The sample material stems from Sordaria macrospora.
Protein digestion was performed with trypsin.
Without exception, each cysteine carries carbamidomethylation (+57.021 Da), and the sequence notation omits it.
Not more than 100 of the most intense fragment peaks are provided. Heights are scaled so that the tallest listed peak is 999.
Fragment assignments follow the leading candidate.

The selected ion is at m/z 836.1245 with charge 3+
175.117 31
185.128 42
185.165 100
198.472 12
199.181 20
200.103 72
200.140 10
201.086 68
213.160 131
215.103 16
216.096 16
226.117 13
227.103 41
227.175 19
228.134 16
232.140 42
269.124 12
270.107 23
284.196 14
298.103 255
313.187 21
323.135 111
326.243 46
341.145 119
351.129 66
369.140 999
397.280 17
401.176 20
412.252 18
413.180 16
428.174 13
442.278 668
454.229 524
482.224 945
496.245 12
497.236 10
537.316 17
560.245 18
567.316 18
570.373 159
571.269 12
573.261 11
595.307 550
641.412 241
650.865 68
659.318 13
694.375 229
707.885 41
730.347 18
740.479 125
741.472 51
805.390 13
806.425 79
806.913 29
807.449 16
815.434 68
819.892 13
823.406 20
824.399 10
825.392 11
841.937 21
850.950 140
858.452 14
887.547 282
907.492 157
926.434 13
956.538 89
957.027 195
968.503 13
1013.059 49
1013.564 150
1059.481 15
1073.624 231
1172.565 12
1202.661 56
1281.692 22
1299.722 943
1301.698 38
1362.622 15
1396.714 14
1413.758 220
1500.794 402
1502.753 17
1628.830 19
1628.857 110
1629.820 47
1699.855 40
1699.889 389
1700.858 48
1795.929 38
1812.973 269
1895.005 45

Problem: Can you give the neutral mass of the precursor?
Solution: Result 2505.352 Da; calc: (m/z − 1.00728) × 3.

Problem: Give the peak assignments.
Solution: 175.117 = y1, 232.140 = y2, 442.278 = y4, 570.373 = y5, 641.412 = y6, 740.479 = y7, 887.547 = y8, 1073.624 = y9, 537.316 = y9²⁺, 1202.661 = y10, 1299.722 = y11, 1413.758 = y12, 1500.794 = y13, 1628.857 = y14, 1699.889 = y15, 1812.973 = y16, 956.538 = y17²⁺, 1013.059 = y18²⁺, 298.103 = b3, 369.140 = b4, 482.224 = b5, 595.307 = b6, 694.375 = b7, 807.449 = b8, 1281.692 = y11-H2O, 1396.714 = y12-NH3, 806.425 = y14-NH3²⁺, 841.937 = y15-NH3²⁺, 1795.929 = y16-NH3, 1895.005 = y17-NH3, 351.129 = b4-H2O, 270.107 = a3, 341.145 = a4, 454.229 = a5, 567.316 = a6, 185.128 = AI internal, 185.165 = IV-CO internal, 199.181 = II-CO internal, 200.103 = AQ internal, 200.140 = AK internal, 201.086 = EA internal, 213.160 = IV internal, 216.096 = QS internal, 227.103 = PE internal, 227.175 = II internal, 284.196 = VIA internal, 313.187 = IAQ internal, 326.243 = IIV internal, 397.280 = AIIV internal, 401.176 = AQSN internal, 412.252 = VIAQ internal, 413.180 = PEW internal, 428.174 = SNPE internal, 659.318 = PEWFV internal

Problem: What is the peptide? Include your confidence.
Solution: (-17.03)-QGEAIIVIAQSNPEWFVAKPIGR
Confidence: 99%

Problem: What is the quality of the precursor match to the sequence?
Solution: Error in ppm: +5.5 (calculated m/z 836.1199).